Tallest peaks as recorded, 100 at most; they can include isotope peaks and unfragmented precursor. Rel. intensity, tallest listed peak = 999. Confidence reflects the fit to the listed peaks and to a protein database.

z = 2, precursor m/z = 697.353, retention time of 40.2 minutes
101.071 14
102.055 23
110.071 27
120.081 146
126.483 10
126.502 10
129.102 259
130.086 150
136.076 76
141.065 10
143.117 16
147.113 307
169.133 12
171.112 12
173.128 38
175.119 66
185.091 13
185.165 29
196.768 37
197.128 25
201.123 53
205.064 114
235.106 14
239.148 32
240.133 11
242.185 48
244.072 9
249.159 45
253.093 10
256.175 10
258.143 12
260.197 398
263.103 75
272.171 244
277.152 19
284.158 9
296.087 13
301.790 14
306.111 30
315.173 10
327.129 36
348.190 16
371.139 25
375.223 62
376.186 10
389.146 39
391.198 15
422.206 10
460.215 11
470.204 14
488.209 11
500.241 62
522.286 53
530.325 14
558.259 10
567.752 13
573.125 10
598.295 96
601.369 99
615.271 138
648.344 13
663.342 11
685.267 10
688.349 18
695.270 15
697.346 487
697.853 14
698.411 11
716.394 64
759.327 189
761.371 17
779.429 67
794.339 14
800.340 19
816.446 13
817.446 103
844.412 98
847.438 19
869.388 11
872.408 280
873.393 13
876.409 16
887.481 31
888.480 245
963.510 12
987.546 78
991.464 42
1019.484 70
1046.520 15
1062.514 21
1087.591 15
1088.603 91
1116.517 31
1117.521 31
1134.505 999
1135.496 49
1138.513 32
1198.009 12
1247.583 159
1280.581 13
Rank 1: VREDDSGIFDIK (high, 99%)
Molecular formula: C60H96N16O22
Bonds covered: 8 of 11
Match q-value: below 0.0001
Observed mass: 1392.691 Da
Peak identities: 102.055 = imm. E, 120.081 = imm. F, 129.102 = y1-H2O, 130.086 = y1-NH3, 143.117 = internal GI-CO, 147.113 = y1, 171.112 = internal GI, 235.106 = internal FD-CO, 239.148 = b2-NH3, 240.133 = internal SGI-H2O, 242.185 = y2-H2O, 256.175 = b2, 258.143 = internal SGI, 260.197 = y2, 263.103 = internal FD, 375.223 = y3, 376.186 = internal IFD, 500.241 = b4, 522.286 = y4, 567.752 = b10^2, 615.271 = b5, 685.267 = b6-NH3, 688.349 = parent-H2O^2, 697.346 = parent^2, 697.853 = parent^2+i, 759.327 = b7, 779.429 = y7, 844.412 = a8, 872.408 = b8, 991.464 = y9-H2O, 1019.484 = b9, 1134.505 = b10, 1138.513 = y10, 1247.583 = b11

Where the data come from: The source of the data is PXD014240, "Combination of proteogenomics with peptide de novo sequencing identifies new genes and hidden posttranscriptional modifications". Origin (species): Sordaria macrospora. Recorded for this sample: strain: R19027 (wild type); genotype: wild type; genome: PRJNA391581; material: mycelium; time: 7 days; medium: BMM liquid medium; method: trypsin digestion, pH 8. Enzyme used for proteolysis: trypsin.